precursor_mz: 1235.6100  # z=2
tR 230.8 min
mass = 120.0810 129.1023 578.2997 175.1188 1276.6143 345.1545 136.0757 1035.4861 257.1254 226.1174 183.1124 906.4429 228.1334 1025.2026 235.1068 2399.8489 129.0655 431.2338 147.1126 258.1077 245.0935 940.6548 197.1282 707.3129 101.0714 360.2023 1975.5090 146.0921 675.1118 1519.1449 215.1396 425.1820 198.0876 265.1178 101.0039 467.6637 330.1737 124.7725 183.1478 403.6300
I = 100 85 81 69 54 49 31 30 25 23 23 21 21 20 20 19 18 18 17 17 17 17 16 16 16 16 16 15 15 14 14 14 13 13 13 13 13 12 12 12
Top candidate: FSQQQSFVQILQEVNDFAGQR via the M+1 peak - 75%; FSQQQ(deam)SFVQILQEVNDFAGQR - 5%; FSQQ(deam)QSFVQILQEVNDFAGQR - 5%
Protein's organism: Homo sapiens; Observed mass: 2469.205 Da (M+1 peak)
What each peak is for the leading candidate:
m/z 175.1188: y1
m/z 360.2023: y3
m/z 431.2338: y4
m/z 578.2997: y5
m/z 906.4429: y8
m/z 1035.4861: y9
m/z 1276.6143: y11
m/z 235.1068: b2
m/z 345.1545: b3-H2O
m/z 129.0655: internal-AG
m/z 228.1334: internal-VQ
m/z 257.1254: internal-QQ
m/z 258.1077: internal-QE
m/z 101.0714: imm Q
m/z 120.0810: imm F

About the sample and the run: Sample: Homo sapiens. The sample: strain: primary human umbilical vein endothelial cells (HUVEC); material: cells; extract: nuclear protein fraction; treatment: untreated control; method: Q Exactive, data-dependent label-free. Cleavage enzyme: trypsin. Peptides were fragmented with HCD.